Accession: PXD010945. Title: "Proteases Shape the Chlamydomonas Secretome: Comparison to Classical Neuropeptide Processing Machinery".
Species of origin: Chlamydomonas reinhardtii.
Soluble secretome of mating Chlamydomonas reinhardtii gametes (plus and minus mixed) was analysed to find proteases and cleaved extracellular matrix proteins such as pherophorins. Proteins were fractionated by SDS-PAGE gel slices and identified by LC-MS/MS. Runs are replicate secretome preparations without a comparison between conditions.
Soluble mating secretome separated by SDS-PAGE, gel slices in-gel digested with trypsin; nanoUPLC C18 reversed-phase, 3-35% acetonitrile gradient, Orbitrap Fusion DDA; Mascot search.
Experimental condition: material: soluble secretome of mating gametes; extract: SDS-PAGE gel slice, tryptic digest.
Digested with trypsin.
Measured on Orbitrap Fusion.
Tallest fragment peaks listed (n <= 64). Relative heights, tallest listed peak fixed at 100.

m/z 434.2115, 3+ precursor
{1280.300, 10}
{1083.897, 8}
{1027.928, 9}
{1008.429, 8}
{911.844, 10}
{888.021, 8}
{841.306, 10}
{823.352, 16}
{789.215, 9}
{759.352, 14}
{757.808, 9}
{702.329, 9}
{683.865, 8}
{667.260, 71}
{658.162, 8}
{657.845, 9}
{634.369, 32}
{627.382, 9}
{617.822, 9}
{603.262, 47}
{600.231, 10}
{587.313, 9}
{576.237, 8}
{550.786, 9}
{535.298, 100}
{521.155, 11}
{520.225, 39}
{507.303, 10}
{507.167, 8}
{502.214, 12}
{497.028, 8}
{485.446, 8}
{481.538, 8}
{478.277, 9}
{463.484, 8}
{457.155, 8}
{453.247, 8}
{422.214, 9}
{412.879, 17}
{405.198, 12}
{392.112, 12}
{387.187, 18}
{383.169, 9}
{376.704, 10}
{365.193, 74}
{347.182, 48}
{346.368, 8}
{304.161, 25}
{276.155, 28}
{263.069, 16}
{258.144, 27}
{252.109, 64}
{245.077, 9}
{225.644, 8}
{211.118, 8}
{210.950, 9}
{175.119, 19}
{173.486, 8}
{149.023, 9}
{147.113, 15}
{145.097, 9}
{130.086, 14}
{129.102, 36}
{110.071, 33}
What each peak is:
| m/z | ion |
|---|---|
| 147.113 | y1 +K |
| 276.155 | y2 +E |
| 405.198 | y3 +E |
| 520.225 | y4 +D |
| 667.260 | y5 +M(ox) |
| 823.352 | y7 +GV |
| 252.109 | b2 +HN |
| 365.193 | b3 +L |
| 478.277 | b4 +L |
| 535.298 | b5 +G |
| 634.369 | b6 +V |
| 129.102 | y1-H2O |
| 130.086 | y1-NH3 |
| 258.144 | y2-H2O |
| 387.187 | y3-H2O |
| 502.214 | y4-H2O |
| 603.262 | y5-CH4SO |
| 702.329 | y6-CH4SO |
| 759.352 | y7-CH4SO |
| 347.182 | b3-H2O |
| 507.303 | a5 |
| 412.879 | precursor-CH4SO^3 |
| 245.077 | internal DE |
| 263.069 | internal M(ox)D |
| 392.112 | internal M(ox)DE |
| 521.155 | internal M(ox)DEE |
| 110.071 | Imm-H |
Top hit: HNLLGVM(ox)DEEK
ID confidence: very high, 99%
Modified residues: oxidation on M7; Elemental formula: C54H89N15O20S; Monoisotopic mass: 1299.6129 Da; Mass error: -0.2 ppm; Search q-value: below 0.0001; Measured neutral mass: 1299.613 Da; Order not shown by the fragments: H1-N2